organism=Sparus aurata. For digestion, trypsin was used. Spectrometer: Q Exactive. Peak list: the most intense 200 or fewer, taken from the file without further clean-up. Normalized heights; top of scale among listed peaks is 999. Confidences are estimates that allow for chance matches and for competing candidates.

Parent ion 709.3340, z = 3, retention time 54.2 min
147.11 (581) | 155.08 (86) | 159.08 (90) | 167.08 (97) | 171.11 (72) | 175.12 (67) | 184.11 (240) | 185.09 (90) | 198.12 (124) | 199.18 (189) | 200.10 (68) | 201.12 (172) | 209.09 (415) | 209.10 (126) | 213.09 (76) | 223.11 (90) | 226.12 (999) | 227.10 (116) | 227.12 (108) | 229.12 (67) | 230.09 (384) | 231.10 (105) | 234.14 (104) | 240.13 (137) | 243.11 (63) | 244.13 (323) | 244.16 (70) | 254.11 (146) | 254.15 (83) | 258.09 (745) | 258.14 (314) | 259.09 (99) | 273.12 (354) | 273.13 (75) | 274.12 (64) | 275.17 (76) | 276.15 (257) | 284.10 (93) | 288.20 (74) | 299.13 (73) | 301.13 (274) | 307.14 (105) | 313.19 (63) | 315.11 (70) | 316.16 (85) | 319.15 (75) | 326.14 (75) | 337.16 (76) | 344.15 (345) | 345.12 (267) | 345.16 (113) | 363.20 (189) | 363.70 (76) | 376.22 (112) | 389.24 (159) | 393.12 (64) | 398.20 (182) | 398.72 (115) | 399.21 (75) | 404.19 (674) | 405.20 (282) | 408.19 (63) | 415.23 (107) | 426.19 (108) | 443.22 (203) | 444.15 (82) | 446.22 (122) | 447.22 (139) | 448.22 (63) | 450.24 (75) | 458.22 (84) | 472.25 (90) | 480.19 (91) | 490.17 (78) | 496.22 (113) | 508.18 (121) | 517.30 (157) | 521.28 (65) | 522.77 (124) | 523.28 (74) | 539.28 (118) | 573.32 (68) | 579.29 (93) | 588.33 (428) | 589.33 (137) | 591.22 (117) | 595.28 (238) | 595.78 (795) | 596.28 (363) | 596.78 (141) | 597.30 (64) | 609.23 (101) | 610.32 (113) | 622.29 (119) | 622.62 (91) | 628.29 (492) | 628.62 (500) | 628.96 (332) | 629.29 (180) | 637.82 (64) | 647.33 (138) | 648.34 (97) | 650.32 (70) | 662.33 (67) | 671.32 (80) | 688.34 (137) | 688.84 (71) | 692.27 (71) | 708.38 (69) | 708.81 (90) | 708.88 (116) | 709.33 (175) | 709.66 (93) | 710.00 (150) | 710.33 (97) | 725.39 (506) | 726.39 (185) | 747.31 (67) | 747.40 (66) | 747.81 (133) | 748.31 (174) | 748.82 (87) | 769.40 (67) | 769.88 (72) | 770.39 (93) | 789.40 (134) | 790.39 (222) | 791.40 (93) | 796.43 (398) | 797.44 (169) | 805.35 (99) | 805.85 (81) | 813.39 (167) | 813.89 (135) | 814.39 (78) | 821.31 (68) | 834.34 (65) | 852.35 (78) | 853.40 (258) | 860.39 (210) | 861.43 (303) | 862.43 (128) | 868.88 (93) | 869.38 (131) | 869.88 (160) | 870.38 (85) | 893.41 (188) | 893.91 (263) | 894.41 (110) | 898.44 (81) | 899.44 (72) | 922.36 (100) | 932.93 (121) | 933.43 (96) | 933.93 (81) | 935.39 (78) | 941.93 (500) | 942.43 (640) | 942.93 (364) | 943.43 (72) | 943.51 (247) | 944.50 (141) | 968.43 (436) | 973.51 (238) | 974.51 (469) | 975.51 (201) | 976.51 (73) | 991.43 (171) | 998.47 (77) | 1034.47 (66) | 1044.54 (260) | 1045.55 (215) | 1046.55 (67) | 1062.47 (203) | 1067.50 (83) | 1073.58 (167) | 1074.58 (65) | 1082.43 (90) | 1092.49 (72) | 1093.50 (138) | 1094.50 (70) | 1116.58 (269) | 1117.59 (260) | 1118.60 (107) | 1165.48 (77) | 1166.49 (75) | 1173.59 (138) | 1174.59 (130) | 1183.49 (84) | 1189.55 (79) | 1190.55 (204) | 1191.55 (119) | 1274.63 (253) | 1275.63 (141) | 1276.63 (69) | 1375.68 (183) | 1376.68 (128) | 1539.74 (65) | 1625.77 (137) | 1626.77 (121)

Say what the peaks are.
147.11: y1, 226.12: b2-H2O, 227.10: b2-NH3, 227.12: b2-H2O+i, 244.13: b2, 258.14: y2-H2O, 276.15: y2, 313.19: a3, 337.16: int HAQ, 345.12: int PC[+57.0215]S, 363.20: y6²⁺, 363.70: y6²⁺+i, 389.24: y3, 398.72: y7²⁺, 408.19: int AHAQ, 450.24: int HAQI, 472.25: y8²⁺, 508.18: int PC[+57.0215]SY, 517.30: y4, 522.77: y9²⁺, 523.28: y9²⁺+i, 588.33: y5, 589.33: y5+i, 609.23: int PC[+57.0215]SYT, 628.29: y16³⁺, 628.62: y16³⁺+i, 628.96: y16³⁺+2i, 629.29: y16³⁺+3i, 637.82: y11²⁺, 688.34: y12²⁺, 688.84: y12²⁺+i, 709.33: prec³⁺, 709.66: prec³⁺+i, 710.00: prec³⁺+2i, 710.33: prec³⁺+3i, 725.39: y6, 726.39: y6+i, 769.88: y13²⁺, 770.39: y13²⁺+i, 796.43: y7, 797.44: y7+i, 805.35: b14²⁺, 805.85: b14²⁺+i, 813.39: y14²⁺, 813.89: y14²⁺+i, 834.34: b7-H2O, 852.35: b7, 869.38: b15²⁺, 869.88: b15²⁺+i, 870.38: b15²⁺+2i, 893.41: y15²⁺, 893.91: y15²⁺+i, 894.41: y15²⁺+2i, 932.93: y16-H2O²⁺, 933.43: y16-H2O²⁺+i, 933.93: y16-H2O²⁺+2i, 935.39: b8-H2O, 941.93: y16²⁺, 942.43: y16²⁺+i, 942.93: y16²⁺+2i, 1044.54: y9, 1045.55: y9+i, 1046.55: y9+2i, 1082.43: b9, 1165.48: b10-H2O, 1166.49: b10-H2O+i, 1173.59: y10, 1174.59: y10+i, 1183.49: b10, 1274.63: y11, 1275.63: y11+i, 1276.63: y11+2i, 1375.68: y12, 1376.68: y12+i, 1625.77: y14, 1626.77: y14+i

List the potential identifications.
DKPC[+57.0215]SYTTETFAHAQIEK
Posterior probability: 0.99
Next best: -